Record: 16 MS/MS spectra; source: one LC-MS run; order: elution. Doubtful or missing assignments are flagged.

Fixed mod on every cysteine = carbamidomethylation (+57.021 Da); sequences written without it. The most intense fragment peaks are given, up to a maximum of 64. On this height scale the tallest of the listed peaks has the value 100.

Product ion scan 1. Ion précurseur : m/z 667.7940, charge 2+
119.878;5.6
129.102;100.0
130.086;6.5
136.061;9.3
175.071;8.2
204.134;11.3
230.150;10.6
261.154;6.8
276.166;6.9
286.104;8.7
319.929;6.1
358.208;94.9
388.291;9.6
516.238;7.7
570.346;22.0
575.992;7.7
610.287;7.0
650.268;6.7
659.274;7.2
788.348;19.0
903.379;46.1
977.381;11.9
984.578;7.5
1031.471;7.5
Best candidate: DSTKDDNSNPGGK (prob. 99%)
Mods: none; Measured neutral mass: 1333.573 Da
Matched peaks: 129.10 (y1-H2O); 130.09 (y1-NH3); 175.07 (a2); 204.13 (y2); 230.15 (int(TK)); 261.15 (y3); 286.10 (b3-H2O); 358.21 (y4); 516.24 (y10++); 610.29 (y12++); 659.27 (precursor-NH3++); 788.35 (y8); 903.38 (y9); 977.38 (b9); 1031.47 (y10)

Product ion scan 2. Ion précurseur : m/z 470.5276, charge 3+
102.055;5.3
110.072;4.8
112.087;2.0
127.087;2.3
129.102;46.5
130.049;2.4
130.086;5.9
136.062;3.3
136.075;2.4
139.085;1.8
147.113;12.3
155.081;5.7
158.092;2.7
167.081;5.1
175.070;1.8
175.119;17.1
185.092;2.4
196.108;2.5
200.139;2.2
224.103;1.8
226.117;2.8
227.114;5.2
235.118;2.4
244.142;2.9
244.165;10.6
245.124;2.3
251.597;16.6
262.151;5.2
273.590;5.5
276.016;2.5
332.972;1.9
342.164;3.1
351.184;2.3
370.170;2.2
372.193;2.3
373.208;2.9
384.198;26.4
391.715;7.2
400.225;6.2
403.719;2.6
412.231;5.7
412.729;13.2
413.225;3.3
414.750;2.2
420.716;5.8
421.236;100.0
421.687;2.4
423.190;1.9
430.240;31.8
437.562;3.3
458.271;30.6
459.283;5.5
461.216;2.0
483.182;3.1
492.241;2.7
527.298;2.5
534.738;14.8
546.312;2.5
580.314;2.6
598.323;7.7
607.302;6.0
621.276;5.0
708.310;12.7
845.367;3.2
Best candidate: DKGS[+79.9663]PHSETSER (prob. 90%)
Mods: phosphorylation on S4; Measured neutral mass: 1408.561 Da
Matched peaks: 102.06 (imm. E); 110.07 (imm. H); 112.09 (imm. R-NH3); 158.09 (y1-NH3); 175.12 (y1); 226.12 (b2-H2O); 370.17 (b4-H3PO4); 423.19 (y7++); 492.24 (y4); 534.74 (y10-H3PO4++); 621.28 (y5); 708.31 (y6); 845.37 (y7)

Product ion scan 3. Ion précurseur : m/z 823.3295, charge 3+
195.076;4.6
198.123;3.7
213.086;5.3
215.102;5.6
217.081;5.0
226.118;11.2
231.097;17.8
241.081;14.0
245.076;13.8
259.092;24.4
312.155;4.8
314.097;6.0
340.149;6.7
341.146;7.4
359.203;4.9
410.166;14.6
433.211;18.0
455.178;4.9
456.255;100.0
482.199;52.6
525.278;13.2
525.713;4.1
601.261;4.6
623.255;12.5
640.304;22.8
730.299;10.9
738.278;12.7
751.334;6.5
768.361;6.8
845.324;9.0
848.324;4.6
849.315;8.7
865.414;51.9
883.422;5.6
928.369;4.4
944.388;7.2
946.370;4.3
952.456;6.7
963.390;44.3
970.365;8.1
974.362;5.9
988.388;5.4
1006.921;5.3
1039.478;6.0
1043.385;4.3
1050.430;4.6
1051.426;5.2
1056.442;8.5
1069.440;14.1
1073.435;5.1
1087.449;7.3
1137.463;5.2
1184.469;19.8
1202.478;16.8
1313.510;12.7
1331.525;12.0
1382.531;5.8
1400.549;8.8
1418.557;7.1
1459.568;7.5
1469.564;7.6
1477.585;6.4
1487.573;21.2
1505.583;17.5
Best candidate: EEVDEDRDVDESSPQDS[+79.9663]PPSR (prob. 99%)
Mods: phosphorylation on S17; Measured neutral mass: 2466.967 Da
Matched peaks: 198.12 (int(PQ-CO)); 215.10 (int(VD)); 217.08 (int(ES)); 226.12 (int(PQ)); 231.10 (a2); 241.08 (b2-H2O); 245.08 (int(DE)); 259.09 (b2); 340.15 (b3-H2O); 341.15 (int(PQD)); 359.20 (y3); 433.21 (y8-H3PO4++); 455.18 (b4-H2O); 456.26 (y4); 482.20 (y8++); 525.28 (y5-H3PO4); 525.71 (y9++); 623.26 (y5); 640.30 (y6-H3PO4); 738.28 (y6); 768.36 (y7-H3PO4); 848.32 (y7-H2O); 849.32 (y7-NH3); 865.41 (y8-H3PO4); 946.37 (y8-NH3); 952.46 (y9-H3PO4); 963.39 (y8); 970.37 (b8-H2O); 988.39 (b8); 1006.92 (y18-H3PO4++); 1039.48 (y10-H3PO4); 1050.43 (y9); 1051.43 (y9 13C); 1056.44 (y19-H3PO4++); 1069.44 (b9-H2O); 1087.45 (b9); 1137.46 (y10); 1184.47 (b10-H2O); 1202.48 (b10); 1313.51 (b11-H2O); 1331.53 (b11); 1400.55 (b12-H2O); 1418.56 (b12); 1477.59 (a13); 1487.57 (b13-H2O); 1505.58 (b13)

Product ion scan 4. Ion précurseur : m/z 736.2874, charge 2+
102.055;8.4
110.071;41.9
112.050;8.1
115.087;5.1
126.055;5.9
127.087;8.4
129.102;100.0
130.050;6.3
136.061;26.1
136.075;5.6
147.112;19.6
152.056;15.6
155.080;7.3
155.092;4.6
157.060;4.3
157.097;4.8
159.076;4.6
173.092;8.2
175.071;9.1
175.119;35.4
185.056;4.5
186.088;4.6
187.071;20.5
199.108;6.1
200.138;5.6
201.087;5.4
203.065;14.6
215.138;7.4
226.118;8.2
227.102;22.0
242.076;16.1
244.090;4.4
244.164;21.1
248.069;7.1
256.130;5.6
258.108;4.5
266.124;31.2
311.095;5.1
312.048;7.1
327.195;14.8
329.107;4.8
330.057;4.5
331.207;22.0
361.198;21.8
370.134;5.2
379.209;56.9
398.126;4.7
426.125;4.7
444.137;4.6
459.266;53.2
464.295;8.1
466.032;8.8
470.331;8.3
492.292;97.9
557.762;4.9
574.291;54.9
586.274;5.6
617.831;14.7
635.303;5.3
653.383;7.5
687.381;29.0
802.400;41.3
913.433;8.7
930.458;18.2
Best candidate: DSGS[+79.9663]DQDLDGAGVR (prob. 98%)
Mods: phosphorylation on S4; Measured neutral mass: 1470.560 Da
Matched peaks: 175.07 (a2); 175.12 (y1); 185.06 (b2-H2O); 186.09 (int(GAG)); 203.07 (b2); 242.08 (b3-H2O); 244.09 (int(DGA)); 329.11 (b4-H3PO4); 331.21 (y3); 444.14 (b5-H3PO4); 459.27 (y5); 557.76 (y11-H3PO4++); 574.29 (y6); 586.27 (y12-H3PO4++); 687.38 (y7); 802.40 (y8); 913.43 (y9-NH3); 930.46 (y9)

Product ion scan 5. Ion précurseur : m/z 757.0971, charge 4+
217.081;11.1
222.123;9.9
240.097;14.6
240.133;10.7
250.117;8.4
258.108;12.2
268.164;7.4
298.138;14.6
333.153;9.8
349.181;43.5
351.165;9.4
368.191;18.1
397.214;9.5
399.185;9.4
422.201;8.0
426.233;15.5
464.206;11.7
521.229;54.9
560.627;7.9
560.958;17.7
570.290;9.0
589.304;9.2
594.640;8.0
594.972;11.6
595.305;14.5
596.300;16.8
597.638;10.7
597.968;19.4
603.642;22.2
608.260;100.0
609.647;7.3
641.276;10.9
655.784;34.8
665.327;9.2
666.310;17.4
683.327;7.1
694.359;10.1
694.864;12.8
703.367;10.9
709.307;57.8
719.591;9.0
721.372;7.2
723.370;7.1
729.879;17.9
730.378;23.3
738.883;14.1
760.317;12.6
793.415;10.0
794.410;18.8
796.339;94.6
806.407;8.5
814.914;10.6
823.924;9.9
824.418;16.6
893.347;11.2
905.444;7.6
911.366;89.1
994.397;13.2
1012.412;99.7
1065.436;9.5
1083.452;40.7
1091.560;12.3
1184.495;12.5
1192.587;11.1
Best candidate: QEKPAEKPAET[+79.9663]PVATSPTATDSTSGDSSR (prob. 75%) / QEKPAEKPAETPVATS[+79.9663]PTATDSTSGDSSR (prob. 20%)
These differ only in where the modification sits.
Measured neutral mass: 3024.359 Da
Matched peaks under the best match: 217.08 (int(TD)); 240.10 (b2-H2O); 258.11 (b2); 268.16 (int(PVA)); 298.14 (int(PAE)); 349.18 (y3); 368.19 (b3-H2O); 397.21 (b7-H2O++); 426.23 (int(EKPA)); 464.21 (y4); 521.23 (y5); 596.30 (b11-H3PO4++); 608.26 (y6); 641.28 (y13++); 665.33 (b6-H2O); 666.31 (b6-NH3); 683.33 (b6); 694.36 (b13-H3PO4++); 694.86 (b13-H3PO4++ 13C); 709.31 (y7); 729.88 (b14-H3PO4++); 730.38 (b14-H3PO4++ 13C); 793.42 (b7-H2O); 796.34 (y8); 823.92 (b16-H3PO4++); 824.42 (b16-H3PO4++ 13C); 893.35 (y9-H2O); 911.37 (y9); 994.40 (y10-H2O); 1012.41 (y10); 1065.44 (y11-H2O); 1083.45 (y11); 1184.50 (y12)

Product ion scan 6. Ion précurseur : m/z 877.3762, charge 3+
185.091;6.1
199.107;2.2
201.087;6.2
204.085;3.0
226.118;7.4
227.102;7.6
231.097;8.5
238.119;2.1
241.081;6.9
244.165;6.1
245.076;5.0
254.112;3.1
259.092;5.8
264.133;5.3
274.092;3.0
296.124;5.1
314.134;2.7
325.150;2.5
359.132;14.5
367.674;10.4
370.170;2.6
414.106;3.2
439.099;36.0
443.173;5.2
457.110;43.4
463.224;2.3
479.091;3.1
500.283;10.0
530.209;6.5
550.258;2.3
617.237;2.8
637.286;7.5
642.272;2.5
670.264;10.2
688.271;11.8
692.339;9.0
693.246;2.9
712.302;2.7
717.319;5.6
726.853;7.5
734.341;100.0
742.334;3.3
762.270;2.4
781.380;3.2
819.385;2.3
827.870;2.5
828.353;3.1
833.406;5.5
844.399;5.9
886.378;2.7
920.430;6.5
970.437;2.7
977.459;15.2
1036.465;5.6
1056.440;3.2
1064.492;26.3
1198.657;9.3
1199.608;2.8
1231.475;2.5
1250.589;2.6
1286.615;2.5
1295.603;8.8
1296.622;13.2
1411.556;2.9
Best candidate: SPSEESAPTTS[+79.9663]PESVSGSVPSSGSSGR (prob. 80%) / SPSEESAPTT[+79.9663]SPESVSGSVPSSGSSGR (prob. 15%)
These differ only in where the modification sits.
Measured neutral mass: 2629.107 Da
Matched peaks under the best match: 185.09 (b2); 199.11 (int(PT)); 227.10 (int(PE)); 231.10 (int(EE-CO)); 241.08 (int(EE-H2O)); 254.11 (b3-H2O); 259.09 (int(EE)); 296.12 (int(PSE-H2O)); 314.13 (int(PSE)); 367.67 (y8++); 443.17 (int(PSEE)); 463.22 (y5); 530.21 (b5); 550.26 (y6); 617.24 (b6); 637.29 (y7); 670.26 (b7-H2O); 688.27 (b7); 693.25 (int(PTTS[+79.9663]PE)); 717.32 (y8-NH3); 734.34 (y8); 833.41 (y9); 886.38 (b9); 920.43 (y10); 977.46 (y11); 1056.44 (b11-H3PO4); 1064.49 (y12); 1250.59 (y14)

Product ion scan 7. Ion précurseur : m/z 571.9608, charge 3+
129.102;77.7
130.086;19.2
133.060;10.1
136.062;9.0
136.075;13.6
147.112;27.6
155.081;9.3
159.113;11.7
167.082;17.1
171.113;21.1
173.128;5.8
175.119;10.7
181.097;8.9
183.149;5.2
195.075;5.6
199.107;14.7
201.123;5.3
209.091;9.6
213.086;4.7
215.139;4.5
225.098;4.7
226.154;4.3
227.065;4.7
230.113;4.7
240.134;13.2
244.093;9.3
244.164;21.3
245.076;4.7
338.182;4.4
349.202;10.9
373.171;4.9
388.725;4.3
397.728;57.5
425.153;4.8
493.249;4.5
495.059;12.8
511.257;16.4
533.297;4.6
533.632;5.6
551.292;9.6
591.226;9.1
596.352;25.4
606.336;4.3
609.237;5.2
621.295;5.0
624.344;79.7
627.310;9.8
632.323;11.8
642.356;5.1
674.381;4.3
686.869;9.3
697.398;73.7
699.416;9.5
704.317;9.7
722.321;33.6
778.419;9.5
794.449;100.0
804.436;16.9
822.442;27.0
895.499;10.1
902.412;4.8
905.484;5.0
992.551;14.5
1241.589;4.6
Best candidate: S[+79.9663]RTPSLPTPPAREPK (prob. 80%) / SRT[+79.9663]PSLPTPPAREPK (prob. 15%)
These differ only in where the modification sits.
Measured neutral mass: 1712.861 Da
Matched peaks under the best match: 129.10 (y1-H2O); 130.09 (y1-NH3); 147.11 (y1); 171.11 (int(TP-CO)); 173.13 (int(SL-CO)); 181.10 (int(TP-H2O)); 199.11 (int(TP)); 201.12 (int(SL)); 226.15 (y2-H2O); 244.16 (y2); 349.20 (y6++); 388.73 (y7-H2O++); 397.73 (y7++); 425.15 (b3); 511.26 (b5-H3PO4); 551.29 (int(PPARE)); 591.23 (b5-H2O); 609.24 (b5); 624.34 (b6-H3PO4); 686.87 (b13-H3PO4++); 697.40 (y6); 704.32 (b6-H2O); 722.32 (b6); 794.45 (y7); 822.44 (b8-H3PO4); 895.50 (y8); 902.41 (b8-H2O); 992.55 (y9)

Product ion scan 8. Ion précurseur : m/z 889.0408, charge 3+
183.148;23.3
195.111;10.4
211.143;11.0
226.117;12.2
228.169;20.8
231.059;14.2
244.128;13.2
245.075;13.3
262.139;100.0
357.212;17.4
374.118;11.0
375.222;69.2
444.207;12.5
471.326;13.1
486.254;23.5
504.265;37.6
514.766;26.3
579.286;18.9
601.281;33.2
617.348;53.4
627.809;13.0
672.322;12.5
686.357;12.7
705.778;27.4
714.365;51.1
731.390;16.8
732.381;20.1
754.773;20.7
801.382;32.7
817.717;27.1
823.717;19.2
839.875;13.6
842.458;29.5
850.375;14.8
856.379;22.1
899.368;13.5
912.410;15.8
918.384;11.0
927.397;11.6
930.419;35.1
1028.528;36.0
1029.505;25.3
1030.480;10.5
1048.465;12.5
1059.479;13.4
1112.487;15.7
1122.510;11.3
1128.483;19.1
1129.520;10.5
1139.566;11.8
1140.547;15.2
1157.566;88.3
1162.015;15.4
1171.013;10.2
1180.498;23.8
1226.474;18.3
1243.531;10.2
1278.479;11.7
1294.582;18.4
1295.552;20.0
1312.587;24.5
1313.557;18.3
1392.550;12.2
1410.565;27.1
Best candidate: KVEEDLKADEPSS[+79.9663]EES[+79.9663]DLEIDK (prob. 85%) / KVEEDLKADEPS[+79.9663]SEES[+79.9663]DLEIDK (prob. 10%)
These differ only in where the modification sits.
Mods: phosphorylation on S13 and phosphorylation on S16; Measured neutral mass: 2664.101 Da
Matched peaks under the best match: 211.14 (b2-NH3); 228.17 (b2); 244.13 (y2-H2O); 245.08 (int(ED)); 262.14 (y2); 357.21 (b3); 374.12 (int(EED)); 375.22 (y3); 444.21 (int(KADE)); 486.25 (b4); 504.27 (y4); 514.77 (b9++); 579.29 (b10++); 601.28 (b5); 617.35 (y5); 627.81 (b11++); 705.78 (y12-H3PO4++); 714.37 (b6); 732.38 (y6); 754.77 (y12++); 842.46 (b7); 856.38 (precursor-H3PO4+++); 899.37 (y7); 918.38 (b16-H3PO4++); 1028.53 (b9); 1059.48 (y9-H3PO4); 1140.55 (b10-NH3); 1157.57 (b10); 1226.47 (y10-H3PO4); 1410.57 (y12-H3PO4)

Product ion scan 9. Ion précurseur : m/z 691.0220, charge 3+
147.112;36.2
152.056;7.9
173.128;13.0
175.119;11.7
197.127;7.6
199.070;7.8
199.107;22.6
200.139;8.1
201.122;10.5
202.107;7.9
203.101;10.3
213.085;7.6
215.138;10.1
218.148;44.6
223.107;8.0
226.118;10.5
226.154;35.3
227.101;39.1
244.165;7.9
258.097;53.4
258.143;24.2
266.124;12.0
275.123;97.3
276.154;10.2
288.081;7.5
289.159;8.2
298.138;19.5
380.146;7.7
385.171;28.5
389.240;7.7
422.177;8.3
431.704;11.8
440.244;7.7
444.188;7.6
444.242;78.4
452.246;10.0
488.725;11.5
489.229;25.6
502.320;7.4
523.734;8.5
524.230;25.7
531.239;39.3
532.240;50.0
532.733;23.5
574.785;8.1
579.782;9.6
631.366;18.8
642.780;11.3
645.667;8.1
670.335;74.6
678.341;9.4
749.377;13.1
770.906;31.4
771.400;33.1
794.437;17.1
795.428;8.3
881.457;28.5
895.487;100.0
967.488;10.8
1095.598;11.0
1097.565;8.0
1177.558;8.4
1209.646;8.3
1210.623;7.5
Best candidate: HHQQPPHNSLPKPEPEAK (prob. 99%)
Mods: none; Measured neutral mass: 2070.044 Da
Matched peaks: 147.11 (y1); 199.11 (int(PE-CO)); 200.14 (y2-H2O); 201.12 (y2-NH3); 218.15 (y2); 226.12 (int(QP)); 226.15 (int(PK)); 227.10 (int(PE)); 266.12 (b4++); 275.12 (b2); 298.14 (int(PEA)); 385.17 (b3-H2O); 431.70 (b7++); 444.24 (y4); 452.25 (int(PKPE)); 488.73 (b8++); 524.23 (int(PEPEA)); 531.24 (b4); 532.24 (b9++); 579.78 (b10-H2O++); 670.34 (y6); 678.34 (int(PKPEPE)); 770.91 (y14++); 895.49 (y8); 967.49 (y17++); 1095.60 (y10); 1209.65 (y11)

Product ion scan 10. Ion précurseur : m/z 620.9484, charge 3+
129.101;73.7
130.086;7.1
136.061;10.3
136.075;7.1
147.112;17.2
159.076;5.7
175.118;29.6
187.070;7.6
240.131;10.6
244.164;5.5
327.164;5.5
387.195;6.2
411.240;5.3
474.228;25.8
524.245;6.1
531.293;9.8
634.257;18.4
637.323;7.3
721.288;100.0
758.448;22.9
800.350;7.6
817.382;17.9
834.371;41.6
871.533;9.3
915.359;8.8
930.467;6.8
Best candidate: GPS[+79.9663]PPLNGNILSCSPDR (prob. 90%)
Mods: phosphorylation on S3; Measured neutral mass: 1859.823 Da
Matched peaks: 175.12 (y1); 387.20 (y3); 474.23 (y4); 531.29 (b6-H3PO4); 634.26 (y5); 721.29 (y6); 834.37 (y7)

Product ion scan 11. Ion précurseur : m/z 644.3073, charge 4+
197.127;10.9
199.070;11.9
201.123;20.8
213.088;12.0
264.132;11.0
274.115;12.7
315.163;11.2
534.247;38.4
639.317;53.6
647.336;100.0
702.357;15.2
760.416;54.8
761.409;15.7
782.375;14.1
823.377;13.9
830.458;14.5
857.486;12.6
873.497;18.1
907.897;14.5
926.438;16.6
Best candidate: AKDPPRS[+79.9663]PPDSESEQLLLETER (prob. 40%) / AKDPPRSPPDSES[+79.9663]EQLLLETER (prob. 10%) / AKDPPRSPPDS[+79.9663]ESEQLLLETER (prob. 10%)
These differ only in where the modification sits.
Measured neutral mass: 2573.200 Da
Matched peaks under the best match: 213.09 (int(DP)); 315.16 (b3); 534.25 (y4); 647.34 (y5); 760.42 (y6); 873.50 (y7); 907.90 (b16++)

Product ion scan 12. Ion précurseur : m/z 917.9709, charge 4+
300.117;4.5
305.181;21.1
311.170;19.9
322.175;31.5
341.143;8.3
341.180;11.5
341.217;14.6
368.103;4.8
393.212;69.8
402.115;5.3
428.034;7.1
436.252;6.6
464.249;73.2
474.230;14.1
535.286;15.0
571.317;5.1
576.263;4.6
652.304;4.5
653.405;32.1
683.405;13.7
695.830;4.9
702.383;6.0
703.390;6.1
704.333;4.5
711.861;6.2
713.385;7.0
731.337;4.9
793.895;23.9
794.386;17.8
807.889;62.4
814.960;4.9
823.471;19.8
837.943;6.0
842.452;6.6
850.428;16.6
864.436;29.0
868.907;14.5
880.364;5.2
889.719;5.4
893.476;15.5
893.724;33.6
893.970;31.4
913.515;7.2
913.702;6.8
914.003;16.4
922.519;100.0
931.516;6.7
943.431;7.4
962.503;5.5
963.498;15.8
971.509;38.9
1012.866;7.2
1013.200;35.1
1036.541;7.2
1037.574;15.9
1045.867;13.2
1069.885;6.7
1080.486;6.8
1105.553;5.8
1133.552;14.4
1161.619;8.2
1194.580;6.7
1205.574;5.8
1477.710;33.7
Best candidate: [-17.0265]-QLPAAAPDKTEVTGDHIPTPQDLPQRKPS[+79.9663]LVASK (prob. 85%)
Mods: cyclisation to pyroglutamate on the N-terminus and phosphorylation on S29; Measured neutral mass: 3667.854 Da
Matched peaks: 305.18 (y3); 311.17 (int(PAAA)); 322.18 (b3); 341.14 (int(PQD)); 341.18 (int(PDK)); 393.21 (b4); 436.25 (a5); 464.25 (b5); 535.29 (b6); 653.41 (y12-H3PO4++); 683.41 (y7-H3PO4); 702.38 (y12++); 807.89 (b16++); 823.47 (y15-H3PO4++); 864.44 (b17++); 893.48 (precursor-H3PO4++++); 893.72 (precursor-H3PO4++++ 13C); 893.97 (precursor-H3PO4++++ 13C2); 922.52 (y17-H3PO4++); 962.50 (y17-H2O++); 971.51 (y17++); 1105.55 (b11); 1133.55 (b22++); 1477.71 (b15)

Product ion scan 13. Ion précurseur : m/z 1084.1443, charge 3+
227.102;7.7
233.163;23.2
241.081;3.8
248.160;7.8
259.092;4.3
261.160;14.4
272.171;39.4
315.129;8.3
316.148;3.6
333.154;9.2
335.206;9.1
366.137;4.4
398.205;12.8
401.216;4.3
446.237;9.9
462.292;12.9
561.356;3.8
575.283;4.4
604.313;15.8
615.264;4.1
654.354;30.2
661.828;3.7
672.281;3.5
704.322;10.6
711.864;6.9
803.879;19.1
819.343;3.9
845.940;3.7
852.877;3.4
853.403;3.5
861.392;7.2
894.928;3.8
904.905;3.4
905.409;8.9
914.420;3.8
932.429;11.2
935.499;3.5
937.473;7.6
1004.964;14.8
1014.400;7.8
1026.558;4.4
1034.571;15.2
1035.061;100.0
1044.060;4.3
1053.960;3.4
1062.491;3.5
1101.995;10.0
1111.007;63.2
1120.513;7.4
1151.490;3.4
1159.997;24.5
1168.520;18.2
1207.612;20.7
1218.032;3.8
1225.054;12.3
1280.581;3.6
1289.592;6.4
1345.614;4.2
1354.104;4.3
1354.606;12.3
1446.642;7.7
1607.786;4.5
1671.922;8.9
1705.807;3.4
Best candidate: LFGQEELDPDSLSDAS[+79.9663]GSDGGRGPEPGVEPR (prob. 65%) / LFGQEELDPDSLSDASGS[+79.9663]DGGRGPEPGVEPR (prob. 35%)
These differ only in where the modification sits.
Measured neutral mass: 3249.411 Da
Matched peaks under the best match: 227.10 (int(PE)); 233.16 (a2); 241.08 (int(EE-H2O)); 259.09 (int(EE)); 261.16 (b2); 272.17 (y2); 315.13 (int(GQE)); 316.15 (int(DSL)); 333.15 (int(FGQ)); 401.22 (y3); 446.24 (b4); 575.28 (b5); 604.31 (y12++); 615.26 (int(PDSLSD)); 654.35 (y6); 661.83 (y13++); 704.32 (b6); 803.88 (y17-H3PO4++); 852.88 (y17++); 861.39 (y18-H3PO4++); 904.91 (y19-H3PO4++); 914.42 (b8-H2O); 932.43 (b8); 937.47 (y9); 1004.96 (y21-H3PO4++); 1053.96 (y21++); 1062.49 (y22-H3PO4++); 1111.01 (y23-H3PO4++); 1151.49 (y23-NH3++); 1160.00 (y23++); 1168.52 (y24-H3PO4++); 1207.61 (y12); 1225.05 (y25-H3PO4++); 1289.59 (y26-H3PO4++); 1354.10 (y27-H3PO4++); 1354.61 (y27-H3PO4++ 13C); 1446.64 (y29-H3PO4++)

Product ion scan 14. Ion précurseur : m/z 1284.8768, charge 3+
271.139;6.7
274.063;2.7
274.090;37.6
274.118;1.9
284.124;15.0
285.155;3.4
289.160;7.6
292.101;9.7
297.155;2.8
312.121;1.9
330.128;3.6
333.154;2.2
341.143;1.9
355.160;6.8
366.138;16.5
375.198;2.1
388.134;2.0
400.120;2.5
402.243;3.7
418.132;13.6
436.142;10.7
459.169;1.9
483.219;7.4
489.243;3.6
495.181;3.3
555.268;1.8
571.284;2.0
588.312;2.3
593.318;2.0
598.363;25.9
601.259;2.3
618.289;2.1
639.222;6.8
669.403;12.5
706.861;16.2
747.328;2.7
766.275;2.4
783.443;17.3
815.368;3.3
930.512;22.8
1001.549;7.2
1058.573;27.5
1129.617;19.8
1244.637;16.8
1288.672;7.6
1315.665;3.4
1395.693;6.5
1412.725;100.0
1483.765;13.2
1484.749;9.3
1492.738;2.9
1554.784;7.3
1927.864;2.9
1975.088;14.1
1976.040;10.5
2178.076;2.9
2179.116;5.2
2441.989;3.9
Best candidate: GVNFAEEPMHS[+79.9663]DSEDGEEEEAAPADAGAFNAPVINR (prob. 55%) / GVNFAEEPMHSDS[+79.9663]EDGEEEEAAPADAGAFNAPVINR (prob. 45%)
These differ only in where the modification sits.
Measured neutral mass: 3851.609 Da
Matched peaks under the best match: 271.14 (b3); 284.12 (int(PAD)); 289.16 (y2); 330.13 (int(AEE)); 333.15 (int(NFA)); 355.16 (int(APAD)); 388.13 (int(EEE)); 402.24 (y3); 459.17 (int(EEEA)); 483.22 (int(PADAGA)); 489.24 (b5); 598.36 (y5); 601.26 (b6-NH3); 618.29 (b6); 669.40 (y6); 706.86 (y14++); 747.33 (b7); 783.44 (y7); 930.51 (y8); 1001.55 (y9); 1058.57 (y10); 1129.62 (y11); 1244.64 (y12); 1315.67 (y13); 1395.69 (y14-NH3); 1412.73 (y14); 1483.77 (y15); 1554.78 (y16)

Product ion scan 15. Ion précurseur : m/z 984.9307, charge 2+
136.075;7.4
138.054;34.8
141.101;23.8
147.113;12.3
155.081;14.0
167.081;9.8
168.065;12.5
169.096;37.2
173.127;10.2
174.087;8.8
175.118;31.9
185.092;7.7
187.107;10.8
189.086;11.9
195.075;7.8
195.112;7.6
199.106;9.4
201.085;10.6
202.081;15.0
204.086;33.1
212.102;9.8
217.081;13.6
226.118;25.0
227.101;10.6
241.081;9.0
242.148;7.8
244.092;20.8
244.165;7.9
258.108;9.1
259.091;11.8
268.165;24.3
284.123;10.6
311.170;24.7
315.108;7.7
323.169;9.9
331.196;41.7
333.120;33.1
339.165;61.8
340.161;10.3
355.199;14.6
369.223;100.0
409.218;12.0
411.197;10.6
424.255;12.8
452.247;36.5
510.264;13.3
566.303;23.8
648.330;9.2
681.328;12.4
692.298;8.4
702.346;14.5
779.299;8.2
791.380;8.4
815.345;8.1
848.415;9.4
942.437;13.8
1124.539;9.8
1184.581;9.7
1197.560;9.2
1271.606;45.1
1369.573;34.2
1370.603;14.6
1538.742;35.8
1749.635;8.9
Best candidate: NSMPAVSFLDQDQS[+79.9663]PPR (prob. 99%)
Mods: phosphorylation on S14; Measured neutral mass: 1967.847 Da
Matched peaks: 174.09 (a2); 175.12 (y1); 202.08 (b2); 268.17 (int(PAV)); 315.11 (b3-H2O); 333.12 (b3); 369.22 (y3); 566.30 (y5-H3PO4); 681.33 (y6-H3PO4); 779.30 (y6); 1271.61 (y11-H3PO4); 1369.57 (y11); 1538.74 (y14-H3PO4)

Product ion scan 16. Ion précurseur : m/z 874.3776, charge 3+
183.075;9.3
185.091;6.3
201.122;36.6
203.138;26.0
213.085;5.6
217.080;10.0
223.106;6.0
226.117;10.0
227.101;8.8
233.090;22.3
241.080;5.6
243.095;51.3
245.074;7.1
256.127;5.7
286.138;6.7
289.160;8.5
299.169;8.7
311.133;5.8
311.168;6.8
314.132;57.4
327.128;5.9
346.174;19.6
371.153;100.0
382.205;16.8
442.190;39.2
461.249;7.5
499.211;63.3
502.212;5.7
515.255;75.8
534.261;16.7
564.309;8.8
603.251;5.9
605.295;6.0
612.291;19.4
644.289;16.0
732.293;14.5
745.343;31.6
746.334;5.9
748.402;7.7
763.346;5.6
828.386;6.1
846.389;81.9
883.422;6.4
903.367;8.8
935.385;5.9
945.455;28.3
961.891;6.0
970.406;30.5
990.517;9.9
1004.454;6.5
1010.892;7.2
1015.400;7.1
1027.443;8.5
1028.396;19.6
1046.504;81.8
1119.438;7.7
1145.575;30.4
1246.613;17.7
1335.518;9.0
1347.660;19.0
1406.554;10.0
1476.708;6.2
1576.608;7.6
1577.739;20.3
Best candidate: DKEETEGNESSEATS[+79.9663]PVNAIYSLA (prob. 75%) / DKEETEGNESSEAT[+79.9663]SPVNAIYSLA (prob. 10%)
These differ only in where the modification sits.
Measured neutral mass: 2620.111 Da
Matched peaks under the best match: 203.14 (y2); 226.12 (b2-H2O); 227.10 (b2-NH3); 243.10 (b4-NH3++); 502.21 (b4); 603.25 (b5); 732.29 (b6); 903.37 (b8); 1015.40 (b9-NH3); 1028.40 (b19++); 1119.44 (b10); 1335.52 (b12); 1406.55 (b13); 1576.61 (b15-H3PO4)

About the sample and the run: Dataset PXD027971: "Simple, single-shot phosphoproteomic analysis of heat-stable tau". Species listed for the study: Macaca mulatta and Rattus norvegicus. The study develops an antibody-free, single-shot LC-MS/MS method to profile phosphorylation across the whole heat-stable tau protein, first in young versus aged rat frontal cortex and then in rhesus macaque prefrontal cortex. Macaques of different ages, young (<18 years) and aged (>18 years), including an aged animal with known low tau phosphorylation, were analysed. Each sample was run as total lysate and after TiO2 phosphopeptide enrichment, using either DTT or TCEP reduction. Recorded for this sample: material: dorsolateral prefrontal cortex; time: 19.5 years of age; age group: aged, low tau phosphorylation; extract: heat-stable fraction, TiO2 phosphopeptide enrichment. Protease used: trypsin. Instrument = Q Exactive.